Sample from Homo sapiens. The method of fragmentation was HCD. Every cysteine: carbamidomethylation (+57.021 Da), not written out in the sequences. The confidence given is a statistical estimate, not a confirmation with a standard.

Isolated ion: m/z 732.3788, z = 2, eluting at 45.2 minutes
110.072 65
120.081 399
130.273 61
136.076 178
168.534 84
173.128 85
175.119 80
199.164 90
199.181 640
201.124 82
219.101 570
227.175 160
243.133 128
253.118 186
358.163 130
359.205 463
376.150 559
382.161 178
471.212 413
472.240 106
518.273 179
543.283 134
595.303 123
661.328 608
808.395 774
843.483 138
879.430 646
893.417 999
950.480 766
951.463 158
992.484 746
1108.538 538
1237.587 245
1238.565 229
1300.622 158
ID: LIESAAAFSSQPSR (firm, 99%)
Formula: C63H102N18O22
Theoretical neutral mass: 1462.7416 Da
Error: +1.0 ppm
Share of listed intensity explained: 49%
Cleavages seen: 8 of 13
Neutral mass: 1462.743 Da
Order not fixed by the main ion series: S4-A5, S9-Q11, P12-S13
Matched peaks: 808.40 (y7); 950.48 (y9); 879.43 (y8); 199.18 (a2); 661.33 (y6); 1108.54 (y11); 359.21 (y3); 120.08 (immonium F); 1237.59 (y12); 227.18 (b2); 243.13 (int. IE); 175.12 (y1)